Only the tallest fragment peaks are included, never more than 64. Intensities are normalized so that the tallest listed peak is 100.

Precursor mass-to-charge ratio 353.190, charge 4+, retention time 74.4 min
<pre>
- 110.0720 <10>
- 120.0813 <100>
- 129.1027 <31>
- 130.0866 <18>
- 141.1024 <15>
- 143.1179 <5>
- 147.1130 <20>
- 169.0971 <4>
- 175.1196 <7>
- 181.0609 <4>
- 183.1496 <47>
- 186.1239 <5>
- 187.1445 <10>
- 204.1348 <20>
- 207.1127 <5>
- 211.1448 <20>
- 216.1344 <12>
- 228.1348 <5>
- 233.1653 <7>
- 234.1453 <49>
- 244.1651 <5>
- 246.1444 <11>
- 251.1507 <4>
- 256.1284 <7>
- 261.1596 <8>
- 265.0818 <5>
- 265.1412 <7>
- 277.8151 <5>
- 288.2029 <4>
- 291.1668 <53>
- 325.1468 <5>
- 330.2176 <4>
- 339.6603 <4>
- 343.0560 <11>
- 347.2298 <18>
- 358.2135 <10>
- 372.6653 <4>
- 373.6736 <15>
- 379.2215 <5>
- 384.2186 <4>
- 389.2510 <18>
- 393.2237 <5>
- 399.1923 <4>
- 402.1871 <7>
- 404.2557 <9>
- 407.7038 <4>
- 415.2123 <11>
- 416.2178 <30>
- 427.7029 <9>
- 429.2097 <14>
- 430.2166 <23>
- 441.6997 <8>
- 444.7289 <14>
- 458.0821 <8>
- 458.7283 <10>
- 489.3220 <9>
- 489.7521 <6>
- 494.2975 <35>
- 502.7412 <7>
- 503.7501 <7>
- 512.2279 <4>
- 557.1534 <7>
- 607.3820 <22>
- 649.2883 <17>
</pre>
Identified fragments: no assignments
Ranking: no peptide assigned
Observed mass: 1408.731 Da

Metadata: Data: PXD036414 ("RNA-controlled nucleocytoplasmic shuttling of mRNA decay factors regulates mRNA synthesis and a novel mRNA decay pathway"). Sample organism: Saccharomyces cerevisiae. FLAG-tagged Xrn1 interactome affinity purified from yeast, separated by SDS-PAGE, in-gel trypsin digestion, LC-MS/MS on Q Exactive. The sample: treatment: anti-FLAG pull-down (bait Xrn1-FLAG); extract: SDS-PAGE in-gel tryptic digest. Cleavage enzyme: trypsin. Mass spectrometer: Q Exactive. Fragmentation method: HCD.